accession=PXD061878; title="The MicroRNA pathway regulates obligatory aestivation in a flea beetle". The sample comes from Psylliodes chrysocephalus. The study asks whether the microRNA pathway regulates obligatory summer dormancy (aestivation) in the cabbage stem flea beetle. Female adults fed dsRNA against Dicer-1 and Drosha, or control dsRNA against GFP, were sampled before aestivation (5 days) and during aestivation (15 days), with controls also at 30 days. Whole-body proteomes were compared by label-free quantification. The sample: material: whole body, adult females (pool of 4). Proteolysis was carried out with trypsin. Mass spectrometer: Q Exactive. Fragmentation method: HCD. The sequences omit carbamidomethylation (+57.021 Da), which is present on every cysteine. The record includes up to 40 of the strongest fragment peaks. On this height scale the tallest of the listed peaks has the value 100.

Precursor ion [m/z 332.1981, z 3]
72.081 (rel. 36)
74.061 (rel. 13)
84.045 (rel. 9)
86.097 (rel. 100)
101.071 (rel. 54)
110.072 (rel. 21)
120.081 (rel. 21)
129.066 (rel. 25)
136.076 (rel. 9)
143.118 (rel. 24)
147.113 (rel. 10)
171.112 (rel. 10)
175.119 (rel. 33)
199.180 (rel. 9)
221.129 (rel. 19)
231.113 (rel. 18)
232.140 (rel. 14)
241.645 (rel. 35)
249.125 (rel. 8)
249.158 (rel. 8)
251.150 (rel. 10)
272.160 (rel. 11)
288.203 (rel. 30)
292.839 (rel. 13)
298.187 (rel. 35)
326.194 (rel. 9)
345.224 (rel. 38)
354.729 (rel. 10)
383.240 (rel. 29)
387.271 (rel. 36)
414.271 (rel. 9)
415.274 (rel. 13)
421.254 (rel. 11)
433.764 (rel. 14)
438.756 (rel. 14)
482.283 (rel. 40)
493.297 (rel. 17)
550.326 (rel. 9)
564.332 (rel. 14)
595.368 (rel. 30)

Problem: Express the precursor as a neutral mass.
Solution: Applying (m/z − 1.00728) × 3 yields 993.572 Da.

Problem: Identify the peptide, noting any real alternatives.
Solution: GATGILHLGR, confident

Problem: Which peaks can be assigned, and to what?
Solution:
mz,ion
74.061,immonium T
86.097,immonium L/I
101.071,a2
110.072,immonium H
129.066,b2
143.118,internal-GI-CO
171.112,internal-GI
175.119,y1
232.140,y2
241.645,y4++
251.150,internal-LH
272.160,internal-TGI
298.187,y5++
326.194,precursor-H2O+++
345.224,y3
354.729,y6++
383.240,y7++
421.254,internal-GILH
433.764,y8++
482.283,y4
595.368,y5

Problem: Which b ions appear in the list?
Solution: b2.